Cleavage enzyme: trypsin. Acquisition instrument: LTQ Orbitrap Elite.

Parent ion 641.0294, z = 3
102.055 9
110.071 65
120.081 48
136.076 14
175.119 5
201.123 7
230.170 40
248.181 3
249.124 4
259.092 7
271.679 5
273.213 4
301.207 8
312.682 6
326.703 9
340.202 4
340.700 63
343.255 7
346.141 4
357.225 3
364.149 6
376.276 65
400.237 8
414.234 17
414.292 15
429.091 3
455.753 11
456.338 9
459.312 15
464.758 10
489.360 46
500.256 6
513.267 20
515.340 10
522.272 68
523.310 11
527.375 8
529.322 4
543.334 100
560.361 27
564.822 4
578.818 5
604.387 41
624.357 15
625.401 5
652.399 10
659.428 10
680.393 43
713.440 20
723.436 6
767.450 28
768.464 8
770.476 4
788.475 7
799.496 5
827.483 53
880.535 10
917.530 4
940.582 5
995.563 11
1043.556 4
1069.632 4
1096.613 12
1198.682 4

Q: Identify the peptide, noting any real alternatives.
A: [TMT6plex]-LLADANLEEVTM[Oxidation]K[TMT6plex]
Reliability: very strong, 99%
Alternative assignments: none in contention

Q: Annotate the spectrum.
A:
  376.276 y1
  827.483 b6
  230.170 whole tag
  560.361 y3-CH4SO
  713.440 b5
  624.357 y3
  459.312 y2-CH4SO
  523.310 y2
  659.428 y4-CH4SO
  456.338 b2
  102.055 immonium E
  527.375 b3
  788.475 y5-CH4SO
  343.255 b1
  312.682 y3++

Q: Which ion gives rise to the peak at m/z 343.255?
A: At m/z 343.255: b1, corresponding to the first residue (L), charge 1+.

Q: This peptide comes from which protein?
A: Protein DEK (Dek, Q6AXS3), residues 335 to 347.